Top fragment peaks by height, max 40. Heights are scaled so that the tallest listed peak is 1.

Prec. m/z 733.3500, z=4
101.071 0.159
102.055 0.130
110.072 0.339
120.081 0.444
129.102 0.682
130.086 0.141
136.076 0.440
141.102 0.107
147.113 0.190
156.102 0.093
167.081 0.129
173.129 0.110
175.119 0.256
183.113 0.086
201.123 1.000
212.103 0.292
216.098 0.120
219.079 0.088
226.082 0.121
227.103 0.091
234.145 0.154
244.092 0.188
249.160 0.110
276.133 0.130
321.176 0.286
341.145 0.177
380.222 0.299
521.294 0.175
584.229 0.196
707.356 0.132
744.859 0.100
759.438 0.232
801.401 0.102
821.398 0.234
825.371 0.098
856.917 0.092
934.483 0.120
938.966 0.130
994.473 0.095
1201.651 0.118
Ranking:
1. DIPNEN[+0.9840]ELQFQIKEC[+57.0215]HLNADTVSSK [0.35]
2. DIPN[+0.9840]ENELQFQIKEC[+57.0215]HLNADTVSSK [0.30]
3. DIPNENELQ[+0.9840]FQIKEC[+57.0215]HLNADTVSSK [0.20]
These differ only in where the modification sits.
Organism: Homo sapiens | Neutral mass: 2929.371 Da
Fragment assignments (first sequence): 101.071 immonium Q, 102.055 immonium E, 110.072 immonium H, 120.081 immonium F, 129.102 y1-H2O, 130.086 y1-NH3, 147.113 y1, 201.123 a2, 212.103 int PN, 216.098 int NE-CO, 226.082 int NE-H2O, 234.145 y2, 244.092 int NE, 276.133 int QF, 321.176 y3, 341.145 int PNE, 521.294 y5, 707.356 y7, 744.859 y13++, 801.401 y14++, 821.398 y8, 856.917 y15-NH3++, 934.483 y9, 938.966 y16++, 994.473 y17-NH3++

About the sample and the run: Species: Homo sapiens. The sample: material: primary fibroblasts; treatment: untreated control; extract: cytoplasmic fraction; method: LC-MS/MS data-dependent, Q Exactive, label-free. Proteins were cut into peptides with trypsin. How were the ions fragmented? By HCD.